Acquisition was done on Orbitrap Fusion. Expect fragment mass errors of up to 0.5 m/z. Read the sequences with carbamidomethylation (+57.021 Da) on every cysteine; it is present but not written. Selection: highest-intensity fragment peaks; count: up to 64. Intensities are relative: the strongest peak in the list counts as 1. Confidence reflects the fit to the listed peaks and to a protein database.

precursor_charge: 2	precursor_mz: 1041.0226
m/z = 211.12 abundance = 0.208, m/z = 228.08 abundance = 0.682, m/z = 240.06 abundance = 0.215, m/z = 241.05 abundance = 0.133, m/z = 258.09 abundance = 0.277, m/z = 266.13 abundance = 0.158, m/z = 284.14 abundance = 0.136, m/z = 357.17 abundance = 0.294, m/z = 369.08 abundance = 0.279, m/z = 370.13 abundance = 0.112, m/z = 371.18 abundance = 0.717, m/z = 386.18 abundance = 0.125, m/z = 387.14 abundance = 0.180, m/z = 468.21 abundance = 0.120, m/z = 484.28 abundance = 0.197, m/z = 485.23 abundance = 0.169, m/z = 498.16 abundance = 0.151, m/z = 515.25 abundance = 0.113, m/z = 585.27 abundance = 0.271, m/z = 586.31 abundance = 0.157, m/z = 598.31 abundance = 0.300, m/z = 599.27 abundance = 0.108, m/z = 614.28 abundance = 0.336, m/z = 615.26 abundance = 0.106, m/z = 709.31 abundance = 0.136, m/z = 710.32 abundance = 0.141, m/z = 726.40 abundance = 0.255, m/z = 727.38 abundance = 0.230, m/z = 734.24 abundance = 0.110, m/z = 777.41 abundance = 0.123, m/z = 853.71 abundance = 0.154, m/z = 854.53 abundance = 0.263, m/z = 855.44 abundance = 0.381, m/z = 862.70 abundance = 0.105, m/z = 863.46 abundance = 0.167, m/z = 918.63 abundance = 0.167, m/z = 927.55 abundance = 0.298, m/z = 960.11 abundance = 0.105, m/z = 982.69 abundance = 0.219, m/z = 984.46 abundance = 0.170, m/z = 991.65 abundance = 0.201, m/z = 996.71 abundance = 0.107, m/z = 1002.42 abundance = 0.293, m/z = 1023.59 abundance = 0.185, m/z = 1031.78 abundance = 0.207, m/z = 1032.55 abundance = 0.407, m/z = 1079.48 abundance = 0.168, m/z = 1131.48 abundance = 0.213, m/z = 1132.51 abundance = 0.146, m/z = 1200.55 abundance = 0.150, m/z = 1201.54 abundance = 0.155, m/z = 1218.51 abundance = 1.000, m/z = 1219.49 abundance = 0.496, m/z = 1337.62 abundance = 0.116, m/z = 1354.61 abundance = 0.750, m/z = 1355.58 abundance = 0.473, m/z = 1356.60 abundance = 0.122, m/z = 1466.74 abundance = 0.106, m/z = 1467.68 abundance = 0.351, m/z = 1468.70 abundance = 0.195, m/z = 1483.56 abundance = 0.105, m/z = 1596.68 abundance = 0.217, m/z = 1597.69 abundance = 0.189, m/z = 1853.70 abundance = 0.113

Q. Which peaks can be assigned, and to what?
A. 284.14 -> y2, 371.18 -> y3, 484.28 -> y4, 598.31 -> y5, 726.40 -> y6, 855.44 -> y7, 1002.42 -> y8, 1131.48 -> y9, 1218.51 -> y10, 1354.61 -> y11, 1467.68 -> y12, 734.24 -> y12++, 1596.68 -> y13, 927.55 -> y15++, 991.65 -> y16++, 228.08 -> b2, 357.17 -> b3, 485.23 -> b4, 614.28 -> b5, 863.46 -> b7, 1079.48 -> b9, 1483.56 -> b12, 266.13 -> y2-H2O, 984.46 -> y8-H2O, 1200.55 -> y10-H2O, 1201.54 -> y10-NH3, 211.12 -> b2-NH3, 468.21 -> b4-NH3, 710.32 -> b6-NH3, 1466.74 -> b12-NH3, 709.31 -> b6-H2O or y6-NH3, 1337.62 -> b11-H2O or y11-NH3, 1031.78 -> p-H2O++, 599.27 -> y5 13C, 615.26 -> b5 13C, 1132.51 -> y9 13C, 1219.49 -> y10 13C, 1468.70 -> y12 13C

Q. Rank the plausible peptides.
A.
* VQEQELK(+8)SEFEQNLSEK(+8) (near certain)

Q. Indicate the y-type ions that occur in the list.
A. y2, y3, y4, y5, y6, y7, y8, y9, y10, y11, y12, y13, y15 and y16.

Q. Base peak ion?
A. At m/z 1218.51 the ion is y10, which denotes the last 10 residues (SEFEQNLSEK), charge 1+.

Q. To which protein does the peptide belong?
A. MICOS complex subunit MIC60 (IMMT, Q16891), residues 500 to 516.

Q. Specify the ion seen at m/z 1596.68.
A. At m/z 1596.68 the ion is y13, which denotes the last 13 residues (ELKSEFEQNLSEK), charge 1+.